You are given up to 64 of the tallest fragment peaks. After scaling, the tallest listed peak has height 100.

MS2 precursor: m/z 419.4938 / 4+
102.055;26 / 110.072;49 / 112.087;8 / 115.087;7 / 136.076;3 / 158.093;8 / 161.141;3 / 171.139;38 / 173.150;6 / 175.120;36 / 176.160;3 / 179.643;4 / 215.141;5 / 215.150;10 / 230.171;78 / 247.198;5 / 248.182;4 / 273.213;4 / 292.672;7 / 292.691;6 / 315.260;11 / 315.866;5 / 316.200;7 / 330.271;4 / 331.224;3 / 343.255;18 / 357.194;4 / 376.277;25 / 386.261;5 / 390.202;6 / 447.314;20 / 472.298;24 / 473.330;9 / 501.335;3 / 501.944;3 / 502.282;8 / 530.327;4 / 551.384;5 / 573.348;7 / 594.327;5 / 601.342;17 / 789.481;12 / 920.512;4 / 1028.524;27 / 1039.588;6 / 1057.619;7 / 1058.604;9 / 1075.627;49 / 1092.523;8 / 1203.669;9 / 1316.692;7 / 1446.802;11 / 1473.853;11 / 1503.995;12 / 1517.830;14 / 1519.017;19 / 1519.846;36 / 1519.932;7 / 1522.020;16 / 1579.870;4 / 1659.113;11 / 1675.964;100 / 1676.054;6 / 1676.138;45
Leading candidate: (+229.16)-LEEEREQK(+229.16)R
Probability correct: 0.50
Alternatives: (+229.16)-IEEQK(+229.16)EERR, 0.45
More than one peptide fits the precursor and some of the fragments.
Assignments for the leading candidate:
102.055;26 imm. E / 110.072;49 ? / 112.087;8 imm. R-NH3 / 115.087;7 ? / 136.076;3 ? / 158.093;8 y(1)-NH3 / 161.141;3 ? / 171.139;38 ? / 173.150;6 ? / 175.120;36 y(1) / 176.160;3 ? / 179.643;4 ? / 215.141;5 ? / 215.150;10 ? / 230.171;78 intact tag / 247.198;5 ? / 248.182;4 ? / 273.213;4 ? / 292.672;7 ? / 292.691;6 ? / 315.260;11 a(1) / 315.866;5 y(5)+++ / 316.200;7 ? / 330.271;4 ? / 331.224;3 ? / 343.255;18 b(1) / 357.194;4 ? / 376.277;25 ? / 386.261;5 ? / 390.202;6 ? / 447.314;20 ? / 472.298;24 b(2) / 473.330;9 ? / 501.335;3 ? / 501.944;3 ? / 502.282;8 ? / 530.327;4 ? / 551.384;5 ? / 573.348;7 a(3) / 594.327;5 ? / 601.342;17 b(3) / 789.481;12 y(4) / 920.512;4 ? / 1028.524;27 ? / 1039.588;6 ? / 1057.619;7 ? / 1058.604;9 ? / 1075.627;49 ? / 1092.523;8 ? / 1203.669;9 y(7) / 1316.692;7 ? / 1446.802;11 ? / 1473.853;11 ? / 1503.995;12 ? / 1517.830;14 ? / 1519.017;19 ? / 1519.846;36 ? / 1519.932;7 ? / 1522.020;16 ? / 1579.870;4 ? / 1659.113;11 ? / 1675.964;100 ? / 1676.054;6 ? / 1676.138;45 ?

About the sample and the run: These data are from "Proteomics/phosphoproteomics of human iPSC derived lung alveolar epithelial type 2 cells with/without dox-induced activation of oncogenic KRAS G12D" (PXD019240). The sample originates from Homo sapiens. Conditions of this sample: strain: iPSC line with NKX2-1 GFP and SFTPC tdTomato reporters; material: iPSC-derived alveolar epithelial type 2 cells; genotype: doxycycline-inducible KRAS G12D in AAVS1; extract: whole proteome; tmt mix: doxycycline vs vehicle. The protease here was trypsin. Measurements were performed with Q Exactive HF-X as the instrument. Fragment m/z values are singly charged equivalents where a charge could be assigned, and as recorded otherwise.